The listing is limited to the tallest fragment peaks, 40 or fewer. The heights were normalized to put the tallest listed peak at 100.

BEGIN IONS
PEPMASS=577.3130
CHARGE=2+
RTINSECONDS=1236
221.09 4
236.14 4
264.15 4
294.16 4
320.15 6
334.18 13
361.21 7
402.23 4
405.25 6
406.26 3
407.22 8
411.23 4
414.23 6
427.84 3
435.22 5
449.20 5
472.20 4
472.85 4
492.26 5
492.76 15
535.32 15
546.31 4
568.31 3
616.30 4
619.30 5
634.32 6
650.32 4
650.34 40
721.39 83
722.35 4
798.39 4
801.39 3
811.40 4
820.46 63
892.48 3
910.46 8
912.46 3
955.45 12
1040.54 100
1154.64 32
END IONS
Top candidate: IGYVADKYPK
Match confidence: almost certain
Modifications: none
Formula: C55H84N12O15
Calculated mass: 1152.6179 Da
Error: -5.6 ppm
Intensity explained: 70%
Organism: Caulobacter vibrioides
Measured neutral mass: 1152.611 Da
Order taken from the database: P9-K10
Marked peaks: internal GY = 221.09, b3 = 334.18, y3 = 407.22, internal VADK = 414.23, internal YVAD = 449.20, y8++ = 492.26, y4 = 535.32, p-H2O++ = 568.31, b6 = 619.30, y5 = 650.34, y6 = 721.39, y7 = 820.46, b8 = 910.46, y9 = 1040.54

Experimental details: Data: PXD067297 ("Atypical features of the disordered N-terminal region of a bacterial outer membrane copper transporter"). The sample was prepared from Caulobacter vibrioides NA1000. The digest was prepared with trypsin. Mass spectrometer used: timsTOF Pro.